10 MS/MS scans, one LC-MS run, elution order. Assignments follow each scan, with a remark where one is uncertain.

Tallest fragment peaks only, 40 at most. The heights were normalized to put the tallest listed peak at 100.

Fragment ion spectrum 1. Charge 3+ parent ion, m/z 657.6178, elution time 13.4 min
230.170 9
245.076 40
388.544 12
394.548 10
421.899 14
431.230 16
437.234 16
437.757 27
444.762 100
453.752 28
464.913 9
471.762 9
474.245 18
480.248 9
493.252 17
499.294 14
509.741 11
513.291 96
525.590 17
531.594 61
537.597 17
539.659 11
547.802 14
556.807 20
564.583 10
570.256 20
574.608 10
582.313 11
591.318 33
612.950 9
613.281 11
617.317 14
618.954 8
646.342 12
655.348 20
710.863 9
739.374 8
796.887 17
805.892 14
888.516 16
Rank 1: [TMT6plex]-K[TMT6plex]EGDHSS[Phospho]QEGDED (confidence 65%) or [TMT6plex]-K[TMT6plex]EGDHS[Phospho]SQEGDED (confidence 35%)
Neutral mass: 1969.832 Da
Peak identities (best match): [(230.170, "cleaved tag"), (245.076, "y_2-H2O"), (444.762, "b_4++"), (513.291, "b_5++"), (547.802, "b_6-H2O++"), (556.807, "b_6++"), (591.318, "b_7-H3PO4++"), (655.348, "b_8-H3PO4++"), (805.892, "b_11-H3PO4++"), (888.516, "b_4")]

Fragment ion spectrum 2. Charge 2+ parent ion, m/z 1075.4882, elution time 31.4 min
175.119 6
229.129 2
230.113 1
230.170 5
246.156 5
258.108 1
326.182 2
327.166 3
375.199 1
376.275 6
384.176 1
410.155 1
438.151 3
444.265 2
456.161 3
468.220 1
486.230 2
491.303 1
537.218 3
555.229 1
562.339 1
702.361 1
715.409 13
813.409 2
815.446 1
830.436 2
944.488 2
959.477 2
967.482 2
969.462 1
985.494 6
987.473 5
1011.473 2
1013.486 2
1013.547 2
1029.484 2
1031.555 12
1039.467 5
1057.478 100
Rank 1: [TMT6plex]-VDGSNLEGGSQQGPST[Phospho]PPN (confidence 55%) or [TMT6plex]-VDGSNLEGGSQQGPS[Phospho]TPPN (confidence 20%) or [TMT6plex]-VDGSNLEGGS[Phospho]QQGPSTPPN (confidence 15%)
Neutral mass: 2148.962 Da
Peak identities (best match): [(230.113, "y_2"), (230.170, "cleaved tag"), (327.166, "y_3"), (444.265, "b_2"), (702.361, "b_5"), (815.446, "b_6"), (944.488, "b_7")]

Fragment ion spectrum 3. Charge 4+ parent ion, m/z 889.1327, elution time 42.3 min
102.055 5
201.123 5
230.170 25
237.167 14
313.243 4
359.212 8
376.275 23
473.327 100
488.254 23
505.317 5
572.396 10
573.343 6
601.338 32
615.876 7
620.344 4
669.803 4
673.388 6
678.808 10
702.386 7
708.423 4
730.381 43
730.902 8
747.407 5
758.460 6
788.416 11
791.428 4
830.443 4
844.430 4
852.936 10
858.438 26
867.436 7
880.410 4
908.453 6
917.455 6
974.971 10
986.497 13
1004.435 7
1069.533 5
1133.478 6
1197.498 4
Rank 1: [TMT6plex]-EELEQQT[Phospho]DGDC[Methylthio]DEEDDDK[TMT6plex]DGEVPK[TMT6plex] picked at isotope +2 (confidence 99%)
Mods: a TMT 6/10/11-plex tag on the N-terminus, phosphorylation on T7, methylthio (MMTS) blocking on C11, a TMT 6/10/11-plex tag on K18 and a TMT 6/10/11-plex tag on K24
Elemental formula: C132[13C]12H227N31[15N]3O63PS2
Calculated monoisotopic mass: 3550.5097 Da
Share of listed intensity explained: 85%
Neutral mass: 3552.502 Da (M+2 peak)
Peak identities: [(102.055, "imm. E"), (230.170, "cleaved tag"), (237.167, "y_2++"), (359.212, "b_1"), (376.275, "y_1"), (473.327, "y_2"), (488.254, "b_2"), (572.396, "y_3"), (573.343, "a_3"), (601.338, "b_3"), (615.876, "y_7++"), (673.388, "y_8++"), (702.386, "a_4"), (730.381, "b_4"), (730.902, "y_9++"), (758.460, "y_5"), (788.416, "y_10++"), (830.443, "a_5"), (844.430, "y_11-NH3++"), (852.936, "y_11++"), (858.438, "b_5"), (908.453, "y_12-H2O++"), (917.455, "y_12++"), (974.971, "y_13++"), (986.497, "b_6"), (1069.533, "b_7-H3PO4")]

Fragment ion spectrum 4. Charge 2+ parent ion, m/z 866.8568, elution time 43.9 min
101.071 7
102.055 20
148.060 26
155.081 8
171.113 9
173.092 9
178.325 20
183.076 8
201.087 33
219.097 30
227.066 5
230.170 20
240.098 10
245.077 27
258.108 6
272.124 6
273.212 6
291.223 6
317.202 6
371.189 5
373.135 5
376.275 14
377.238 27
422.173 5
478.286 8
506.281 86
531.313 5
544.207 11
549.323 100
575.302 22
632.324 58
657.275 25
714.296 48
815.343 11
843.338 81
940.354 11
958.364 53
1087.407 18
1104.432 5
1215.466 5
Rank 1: [TMT6plex]-FEC[Trioxidation]GEDEQVAEAE (confidence 90%)
Mods: a TMT 6/10/11-plex tag on the N-terminus and trioxidation on C3
Elemental formula: C67[13C]4H106N15[15N]O32S
Calculated monoisotopic mass: 1731.6984 Da
Precursor mass error: +0.4 ppm
Share of listed intensity explained: 67%
Neutral mass: 1731.699 Da
Peak identities: [(101.071, "imm. Q"), (102.055, "imm. E"), (148.060, "y_1"), (171.113, "VA internal"), (201.087, "y_2-H2O"), (219.097, "y_2"), (227.066, "ED-H2O internal"), (230.170, "cleaved tag"), (240.098, "EQ-H2O internal"), (245.077, "ED internal"), (258.108, "EQ internal"), (272.124, "AEA internal"), (371.189, "VAEA internal"), (373.135, "DEQ internal"), (377.238, "b_1"), (478.286, "a_2"), (506.281, "b_2"), (657.275, "b_3"), (714.296, "b_4"), (815.343, "a_5"), (843.338, "b_5"), (940.354, "b_6-H2O"), (958.364, "b_6"), (1087.407, "b_7"), (1215.466, "b_8")]

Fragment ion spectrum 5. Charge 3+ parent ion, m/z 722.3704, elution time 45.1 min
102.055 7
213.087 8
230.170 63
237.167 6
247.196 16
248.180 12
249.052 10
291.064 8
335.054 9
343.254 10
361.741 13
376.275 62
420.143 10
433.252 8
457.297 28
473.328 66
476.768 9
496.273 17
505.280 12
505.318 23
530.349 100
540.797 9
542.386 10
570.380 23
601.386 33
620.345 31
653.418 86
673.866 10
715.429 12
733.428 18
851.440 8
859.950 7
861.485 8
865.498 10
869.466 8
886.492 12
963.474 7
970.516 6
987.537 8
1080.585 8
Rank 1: [TMT6plex]-LNITPN[Deamidated]S[Phospho]GATGNNAGPK[TMT6plex] (confidence 90%)
Mods: a TMT 6/10/11-plex tag on the N-terminus, deamidation on N6, phosphorylation on S7 and a TMT 6/10/11-plex tag on K17
Elemental formula: C83[13C]8H152N23[15N]2O33P
Calculated monoisotopic mass: 2164.0931 Da
Precursor mass error: -1.7 ppm
Share of listed intensity explained: 69%
Neutral mass: 2164.089 Da
Peak identities: [(213.087, "PN[Deamidated] internal"), (230.170, "cleaved tag"), (237.167, "y_2++"), (343.254, "b_1"), (376.275, "y_1"), (457.297, "b_2"), (473.328, "y_2"), (530.349, "y_3"), (542.386, "a_3"), (570.380, "b_3"), (601.386, "y_4"), (653.418, "b_4-H2O"), (715.429, "y_5"), (865.498, "b_6-H2O"), (869.466, "y_7-NH3"), (886.492, "y_7"), (970.516, "y_8-NH3"), (987.537, "y_8"), (1080.585, "b_9-H3PO4")]

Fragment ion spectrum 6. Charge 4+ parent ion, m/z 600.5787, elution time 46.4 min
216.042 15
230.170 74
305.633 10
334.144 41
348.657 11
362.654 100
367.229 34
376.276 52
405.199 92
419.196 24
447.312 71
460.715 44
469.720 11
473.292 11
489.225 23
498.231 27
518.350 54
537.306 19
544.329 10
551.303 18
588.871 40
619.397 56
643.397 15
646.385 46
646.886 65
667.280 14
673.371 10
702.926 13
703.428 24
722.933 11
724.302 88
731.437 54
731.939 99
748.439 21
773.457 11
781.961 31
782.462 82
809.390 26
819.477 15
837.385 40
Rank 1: [TMT6plex]-HY[Phospho]GGLTGLN[Deamidated]K[TMT6plex]AETAAK[TMT6plex] (confidence 90%)
Mods: a TMT 6/10/11-plex tag on the N-terminus, phosphorylation on Y2, deamidation on N9, a TMT 6/10/11-plex tag on K10 and a TMT 6/10/11-plex tag on K16
Elemental formula: C95[13C]12H175N23[15N]3O33P
Calculated monoisotopic mass: 2398.2866 Da
Precursor mass error: -0.4 ppm
Share of listed intensity explained: 76%
Neutral mass: 2398.286 Da
Peak identities: [(216.042, "imm. Y(ph)"), (230.170, "cleaved tag"), (305.633, "b_2++"), (334.144, "b_3++"), (362.654, "b_4++"), (367.229, "b_1"), (376.276, "y_1"), (419.196, "b_5++"), (447.312, "y_2"), (460.715, "b_6-H2O++"), (469.720, "b_6++"), (473.292, "N[Deamidated]K[TMT6plex] internal"), (489.225, "b_7-H2O++"), (498.231, "b_7++"), (518.350, "y_3"), (544.329, "N[Deamidated]K[TMT6plex]A internal"), (588.871, "y_7++"), (619.397, "y_4"), (643.397, "GLN[Deamidated]K[TMT6plex] internal"), (646.385, "y_8++"), (646.886, "y_8++ isotope"), (667.280, "b_3"), (673.371, "N[Deamidated]K[TMT6plex]AE internal"), (702.926, "y_9++"), (724.302, "b_4"), (731.437, "y_10++"), (748.439, "y_5"), (781.961, "y_11++"), (809.390, "a_5"), (819.477, "y_6"), (837.385, "b_5")]

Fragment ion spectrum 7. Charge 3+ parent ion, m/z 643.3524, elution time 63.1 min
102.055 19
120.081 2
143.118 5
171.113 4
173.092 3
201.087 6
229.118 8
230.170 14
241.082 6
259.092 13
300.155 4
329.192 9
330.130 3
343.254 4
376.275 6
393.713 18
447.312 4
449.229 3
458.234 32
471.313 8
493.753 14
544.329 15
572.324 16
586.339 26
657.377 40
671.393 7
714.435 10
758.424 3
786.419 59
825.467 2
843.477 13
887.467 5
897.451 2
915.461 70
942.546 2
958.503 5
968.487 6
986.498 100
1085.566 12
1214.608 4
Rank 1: [TMT6plex]-LQDAEEAVEAVN[Ammonia-loss]AK[TMT6plex] (confidence 75%)
Neutral mass: 1927.035 Da
Peak identities: [(102.055, "imm. E"), (143.118, "AV-CO internal"), (171.113, "AV internal"), (173.092, "AE-CO internal"), (201.087, "AE internal"), (229.118, "VE internal"), (230.170, "cleaved tag"), (241.082, "EE-H2O internal"), (259.092, "EE internal"), (300.155, "EAV internal"), (330.130, "AEE internal"), (343.254, "b_1"), (376.275, "y_1"), (447.312, "y_2"), (471.313, "b_2"), (544.329, "y_3"), (586.339, "b_3"), (657.377, "b_4"), (714.435, "y_5"), (758.424, "a_5"), (786.419, "b_5"), (825.467, "y_6-H2O"), (843.477, "y_6"), (887.467, "a_6"), (897.451, "b_6-H2O"), (915.461, "b_6"), (942.546, "y_7"), (958.503, "a_7"), (968.487, "b_7-H2O"), (986.498, "b_7"), (1085.566, "b_8"), (1214.608, "b_9")]

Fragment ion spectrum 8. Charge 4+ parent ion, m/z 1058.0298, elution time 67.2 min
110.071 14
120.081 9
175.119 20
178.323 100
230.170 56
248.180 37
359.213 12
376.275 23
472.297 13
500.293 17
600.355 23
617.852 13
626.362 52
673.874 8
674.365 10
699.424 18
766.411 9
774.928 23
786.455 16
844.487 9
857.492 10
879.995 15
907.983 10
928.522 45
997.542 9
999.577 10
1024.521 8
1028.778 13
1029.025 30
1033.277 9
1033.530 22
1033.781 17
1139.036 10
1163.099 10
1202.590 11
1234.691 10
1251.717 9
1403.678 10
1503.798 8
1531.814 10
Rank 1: [TMT6plex]-RGLLSQN[Deamidated]GSFGPSPVSGGEC[Methylthio]S[Phospho]PPLPAEPPGRPLSATLSR (confidence 90%)
Mods: a TMT 6/10/11-plex tag on the N-terminus, deamidation on N7, methylthio (MMTS) blocking on C20 and phosphorylation on S21
Elemental formula: C176[13C]4H292N50[15N]O60PS2
Calculated monoisotopic mass: 4228.0649 Da
Precursor mass error: +5.9 ppm
Share of listed intensity explained: 50%
Neutral mass: 4228.090 Da
Peak identities: [(120.081, "imm. F"), (175.119, "y_1"), (230.170, "cleaved tag"), (500.293, "b_7++"), (617.852, "y_12-NH3++"), (626.362, "y_12++"), (674.365, "b_11++"), (766.411, "b_13++"), (774.928, "y_15++"), (844.487, "y_8"), (879.995, "y_17++"), (907.983, "b_16++"), (928.522, "y_18++"), (999.577, "b_7"), (1033.530, "p-H3PO4++++"), (1033.781, "p-H3PO4++++ isotope"), (1202.590, "y_24-H3PO4++"), (1234.691, "y_12-NH3"), (1251.717, "y_12"), (1531.814, "b_13")]

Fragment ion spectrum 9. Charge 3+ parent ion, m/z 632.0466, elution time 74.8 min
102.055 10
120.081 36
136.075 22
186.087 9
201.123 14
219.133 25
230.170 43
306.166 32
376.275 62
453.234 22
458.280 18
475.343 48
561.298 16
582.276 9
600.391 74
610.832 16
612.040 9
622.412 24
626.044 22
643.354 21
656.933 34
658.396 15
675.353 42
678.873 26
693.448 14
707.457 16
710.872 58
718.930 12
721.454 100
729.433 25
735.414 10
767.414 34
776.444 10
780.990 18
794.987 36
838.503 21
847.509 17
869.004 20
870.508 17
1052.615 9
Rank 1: none found
Neutral mass: 1893.118 Da

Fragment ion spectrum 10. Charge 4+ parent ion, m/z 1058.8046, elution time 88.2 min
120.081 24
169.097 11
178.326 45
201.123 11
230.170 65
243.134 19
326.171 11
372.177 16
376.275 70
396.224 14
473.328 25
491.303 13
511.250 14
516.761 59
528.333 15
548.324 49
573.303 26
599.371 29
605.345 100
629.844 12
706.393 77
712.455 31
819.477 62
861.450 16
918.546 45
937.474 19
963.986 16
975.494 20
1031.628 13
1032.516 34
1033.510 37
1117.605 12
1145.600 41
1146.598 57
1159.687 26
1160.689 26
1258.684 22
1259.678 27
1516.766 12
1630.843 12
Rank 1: [TMT6plex]-ALNALC[Methylthio]NGLIEELNQALETFEQDPAVGAIVLTGGDK[TMT6plex] picked at isotope +1 (confidence 75%) or [TMT6plex]-ALNALC[Methylthio]NGLIEELN[Deamidated]QALETFEQDPAVGAIVLTGGDK[TMT6plex] (confidence 15%)
Neutral mass: 4231.189 Da (M+1 peak)
Peak identities (best match): [(120.081, "imm. F"), (169.097, "PA internal"), (230.170, "cleaved tag"), (243.134, "IE internal"), (372.177, "IEE internal"), (376.275, "y_1"), (396.224, "PAVGA internal"), (491.303, "y_2"), (528.333, "b_3"), (548.324, "y_3"), (599.371, "b_4"), (605.345, "y_4"), (706.393, "y_5"), (712.455, "b_5"), (819.477, "y_6"), (861.450, "b_6"), (918.546, "y_7"), (975.494, "b_7"), (1031.628, "y_8"), (1032.516, "b_8"), (1117.605, "a_9"), (1145.600, "b_9"), (1146.598, "b_9 isotope"), (1159.687, "y_10"), (1160.689, "y_10 isotope"), (1258.684, "b_10"), (1259.678, "b_10 isotope"), (1516.766, "b_12")]

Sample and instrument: Source species: Mus musculus. Sample conditions: strain: C57BL/6J; material: quadriceps muscle; extract: TiO2 phosphopeptide enrichment (acetyl-lysine flow-through); sex: female; mixed groups: young, aged, aged + Corylin, pooled reference. Proteins were cut into peptides with trypsin. Data acquired on Orbitrap Fusion Lumos.